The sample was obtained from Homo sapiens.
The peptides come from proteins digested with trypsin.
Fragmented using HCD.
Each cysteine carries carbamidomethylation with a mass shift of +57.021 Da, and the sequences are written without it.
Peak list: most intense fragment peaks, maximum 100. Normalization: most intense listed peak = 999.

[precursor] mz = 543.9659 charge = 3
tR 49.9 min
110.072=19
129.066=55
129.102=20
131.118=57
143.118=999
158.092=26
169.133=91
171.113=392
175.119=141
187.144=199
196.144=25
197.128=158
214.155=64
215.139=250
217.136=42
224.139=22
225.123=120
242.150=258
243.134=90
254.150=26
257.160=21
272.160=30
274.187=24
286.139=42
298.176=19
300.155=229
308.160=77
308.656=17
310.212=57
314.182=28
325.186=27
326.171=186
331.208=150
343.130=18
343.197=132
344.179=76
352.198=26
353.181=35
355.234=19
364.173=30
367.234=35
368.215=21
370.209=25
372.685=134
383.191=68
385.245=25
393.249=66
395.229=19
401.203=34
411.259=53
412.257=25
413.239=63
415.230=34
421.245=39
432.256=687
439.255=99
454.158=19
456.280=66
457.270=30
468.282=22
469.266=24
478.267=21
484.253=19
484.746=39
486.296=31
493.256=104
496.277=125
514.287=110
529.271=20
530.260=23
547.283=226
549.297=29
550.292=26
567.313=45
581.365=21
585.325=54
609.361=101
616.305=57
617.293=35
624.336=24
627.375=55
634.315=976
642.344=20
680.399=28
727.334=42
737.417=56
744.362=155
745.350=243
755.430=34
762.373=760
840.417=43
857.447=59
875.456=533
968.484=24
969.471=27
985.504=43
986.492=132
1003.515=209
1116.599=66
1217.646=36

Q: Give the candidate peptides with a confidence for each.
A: GIELTLQIQSDTGVR
Confidence in the match: 0.99

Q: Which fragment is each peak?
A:
mz,ion
143.118,a2
158.092,y1-NH3
171.113,b2
175.119,y1
187.144,int. LT-CO
197.128,int. LT-H2O
214.155,int. LQ-CO
215.139,int. LT
225.123,int. IE-H2O
242.150,int. LQ
243.134,int. IE
257.160,y2-NH3
272.160,a3
274.187,y2
300.155,b3
308.656,y6-H2O++
314.182,y3-NH3
325.186,int. TLQ-H2O
326.171,int. ELT-H2O
331.208,y3
343.197,int. TLQ
344.179,int. ELT
355.234,int. LQI
370.209,int. QIQ
372.685,y7-H2O++
385.245,a4
395.229,b4-H2O
413.239,b4
415.230,y4-NH3
432.256,y4
456.280,int. LTLQ
493.256,y9-H2O++
496.277,b5-H2O
514.287,b5
529.271,y5-H2O
530.260,y5-NH3
547.283,y5
550.292,y10-NH3++
609.361,b6-H2O
616.305,y6-H2O
617.293,y6-NH3
627.375,b6
634.315,y6
737.417,b7-H2O
744.362,y7-H2O
745.350,y7-NH3
755.430,b7
762.373,y7
857.447,y8-H2O
875.456,y8
985.504,y9-H2O
986.492,y9-NH3
1003.515,y9
1116.599,y10
1217.646,y11

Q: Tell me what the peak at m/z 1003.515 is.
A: At m/z 1003.515 the ion is y9, which denotes the last 9 residues (QIQSDTGVR), charge 1+.

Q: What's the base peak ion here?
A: That peak, m/z 143.118, is a2: the first 2 residues (GI), charge 1+, minus CO.

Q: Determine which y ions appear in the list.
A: y1, y2, y3, y4, y5, y6, y7, y8, y9, y10 and y11.

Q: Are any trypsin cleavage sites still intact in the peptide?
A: No missed sites.